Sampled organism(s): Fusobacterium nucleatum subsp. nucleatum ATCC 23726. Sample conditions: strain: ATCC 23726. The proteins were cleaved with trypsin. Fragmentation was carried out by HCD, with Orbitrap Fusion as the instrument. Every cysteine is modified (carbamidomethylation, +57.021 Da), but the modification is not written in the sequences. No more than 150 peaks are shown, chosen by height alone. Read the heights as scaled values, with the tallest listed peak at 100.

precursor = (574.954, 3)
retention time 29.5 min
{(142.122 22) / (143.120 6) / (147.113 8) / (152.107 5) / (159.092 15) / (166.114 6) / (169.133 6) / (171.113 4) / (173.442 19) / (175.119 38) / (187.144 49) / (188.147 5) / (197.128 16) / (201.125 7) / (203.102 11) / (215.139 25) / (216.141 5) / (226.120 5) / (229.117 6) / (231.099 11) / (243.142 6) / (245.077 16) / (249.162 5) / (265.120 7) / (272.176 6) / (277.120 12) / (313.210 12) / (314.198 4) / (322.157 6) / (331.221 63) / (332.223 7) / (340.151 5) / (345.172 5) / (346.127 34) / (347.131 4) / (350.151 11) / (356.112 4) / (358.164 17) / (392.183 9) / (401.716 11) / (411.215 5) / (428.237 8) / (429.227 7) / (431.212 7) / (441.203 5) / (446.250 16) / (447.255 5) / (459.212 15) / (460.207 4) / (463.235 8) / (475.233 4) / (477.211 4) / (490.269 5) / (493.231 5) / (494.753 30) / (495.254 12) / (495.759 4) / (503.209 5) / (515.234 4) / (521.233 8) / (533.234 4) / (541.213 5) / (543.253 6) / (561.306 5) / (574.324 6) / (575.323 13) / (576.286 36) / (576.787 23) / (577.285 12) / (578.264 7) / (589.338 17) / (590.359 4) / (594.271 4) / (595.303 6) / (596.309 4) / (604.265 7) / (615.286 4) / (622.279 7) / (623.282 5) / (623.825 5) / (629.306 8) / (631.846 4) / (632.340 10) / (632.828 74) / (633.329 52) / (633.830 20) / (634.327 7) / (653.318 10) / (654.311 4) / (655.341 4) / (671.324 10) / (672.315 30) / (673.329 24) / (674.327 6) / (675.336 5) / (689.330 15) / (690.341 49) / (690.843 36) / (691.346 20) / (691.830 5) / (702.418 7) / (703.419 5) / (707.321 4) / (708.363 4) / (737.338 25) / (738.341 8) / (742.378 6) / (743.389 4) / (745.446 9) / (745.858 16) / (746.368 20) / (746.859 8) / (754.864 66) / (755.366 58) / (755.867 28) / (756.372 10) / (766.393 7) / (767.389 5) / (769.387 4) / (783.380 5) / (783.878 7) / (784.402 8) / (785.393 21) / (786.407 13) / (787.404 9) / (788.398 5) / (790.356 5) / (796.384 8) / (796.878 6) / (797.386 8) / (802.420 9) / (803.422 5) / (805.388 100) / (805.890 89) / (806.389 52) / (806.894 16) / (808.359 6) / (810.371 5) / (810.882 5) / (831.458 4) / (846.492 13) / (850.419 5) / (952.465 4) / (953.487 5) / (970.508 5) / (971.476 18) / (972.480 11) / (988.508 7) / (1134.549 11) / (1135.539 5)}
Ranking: {"ITEDLYWIGAN(+0.98)DRR": 0.98}
Molecular formula: C76H115N21O25
Calculated monoisotopic mass: 1721.8373 Da
Intensity explained: 69%
From protein: Metallo-beta-lactamase domain protein (HMPREF0397_1186, D5RDA1)
Precursor neutral mass: 1721.840 Da
Residues whose order the peaks leave open: L5-Y6, G9-N11
Identified fragments: y13(2+) = 805.388 | y13(2+) iso1 = 805.890 | y10(2+) = 632.828 | y12(2+) = 754.864 | y2 = 331.221 | y12(2+) iso1 = 755.366 | y10(2+) iso1 = 633.329 | y13(2+) iso2 = 806.389 | a2 = 187.144 | y11(2+) = 690.341 | y1 = 175.119 | y11(2+) iso1 = 690.843 | int. TED = 346.127 | y6-NH3 = 672.315 | y8(2+) = 494.753 | y12(2+) iso2 = 755.867 | b2 = 215.139 | y7-NH3 = 785.393 | y10(2+) iso2 = 633.830 | y11(2+) iso2 = 691.346 | y8-NH3 = 971.476 | int. EDL = 358.164 | b2-H2O = 197.128 | y12-H2O(2+) = 745.858 | y3 = 446.250 | y13(2+) iso3 = 806.894 | int. ED = 245.077 | b4 = 459.212 | y6 = 689.330 | immonium W = 159.092 | y8(2+) iso1 = 495.254 | y2-H2O = 313.210 | int. TE-CO = 203.102 | int. TE = 231.099 | y7(2+) = 401.716 | int. YW = 350.151 | y8-NH3 iso1 = 972.480 | y6-H2O = 671.324 | y12(2+) iso3 = 756.372 | int. DLY = 392.183 | y7 = 802.420 | y13-H2O(2+) = 796.384 | y13-H2O(2+) iso2 = 797.386 | int. LYW = 463.235 | y7-H2O = 784.402 | y3-H2O = 428.237 | y2 iso1 = 332.223 | y8 = 988.508 | int. DLYW = 578.264 | y3-NH3 = 429.227 | y10(2+) iso3 = 634.327 | int. DL-CO = 201.125 | int. IG-CO = 143.120 | y13-H2O(2+) iso1 = 796.878 | int. DL = 229.117 | int. YW-CO = 322.157 | y2(2+) = 166.114 | y7 iso1 = 803.422 | y3 iso1 = 447.255 | b4-H2O = 441.203 | int. EDL-H2O = 340.151 | y6(2+) = 345.172 | b2 iso1 = 216.141 | a2 iso1 = 188.147 | y10-H2O(2+) = 623.825 | y2-NH3 = 314.198 | y8(2+) iso2 = 495.759 | int. TED iso1 = 347.131 | int. IG = 171.113 | y5-NH3 = 615.286